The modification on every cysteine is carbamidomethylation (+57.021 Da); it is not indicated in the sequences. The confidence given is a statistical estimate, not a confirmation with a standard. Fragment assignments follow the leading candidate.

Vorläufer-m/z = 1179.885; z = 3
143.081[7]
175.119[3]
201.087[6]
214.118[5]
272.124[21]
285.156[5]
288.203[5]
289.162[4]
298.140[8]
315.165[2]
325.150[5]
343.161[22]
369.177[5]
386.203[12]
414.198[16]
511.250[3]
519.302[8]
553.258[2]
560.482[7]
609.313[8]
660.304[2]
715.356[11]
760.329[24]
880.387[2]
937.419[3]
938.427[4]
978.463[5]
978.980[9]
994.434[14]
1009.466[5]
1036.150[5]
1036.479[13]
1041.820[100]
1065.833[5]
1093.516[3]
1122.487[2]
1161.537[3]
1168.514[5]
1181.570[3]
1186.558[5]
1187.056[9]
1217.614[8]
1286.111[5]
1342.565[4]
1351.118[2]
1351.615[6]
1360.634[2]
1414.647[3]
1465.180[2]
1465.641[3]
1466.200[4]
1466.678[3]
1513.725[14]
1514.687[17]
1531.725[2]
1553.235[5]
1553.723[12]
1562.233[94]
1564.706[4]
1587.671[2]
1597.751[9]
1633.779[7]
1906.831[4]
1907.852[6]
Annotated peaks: 175.119 [y(1)], 519.302 [y(4)], 1217.614 [y(11)], 609.313 [y(11)(2+)], 715.356 [y(13)(2+)], 978.463 [y(18)(2+)], 1093.516 [y(20)(2+)], 1186.558 [y(22)(2+)], 1286.111 [y(24)(2+)], 1414.647 [y(26)(2+)], 1465.180 [y(27)(2+)], 1513.725 [y(28)(2+)], 1562.233 [y(29)(2+)], 1597.751 [y(30)(2+)], 143.081 [b(2)], 272.124 [b(3)], 343.161 [b(4)], 414.198 [b(5)], 511.250 [b(6)], 1351.615 [b(14)], 1553.235 [y(29)-18(2+)], 1553.723 [y(29)-17(2+)], 325.150 [b(4)-18], 1564.706 [b(16)-17], 315.165 [a(4)], 386.203 [a(5)], 201.087 [int AE], 369.177 [int EAAP], 553.258 [int PPTQE], 1187.056 [y(22)(2+)+i]
Peptide call: AAEAAPPTQEAQGETEPTEQAPDALEQAADTSRR isolated at M+1 [90%]
Mods: none
Intensity explained: 52%
Cleavages seen: 15 of 33
Source protein: Cell cycle and apoptosis regulator protein 2 (CCAR2, Q8N163)
Position in protein: 447-480
Precursor neutral mass: 3536.633 Da (M+1 peak)
Stretches of unproven order: Q9-E10, A11-Q12, G13-E14, T15-E16, P17-A21, P22-D23, A24-D30, T31-R33

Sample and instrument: Organism: Homo sapiens. Conditions of this sample: strain: NB4; material: cells; medium: RPMI-1640; method: label-free nanoLC-MS/MS, Q Exactive, Top10 HCD. Digestion enzyme: trypsin. Dissociation method: HCD.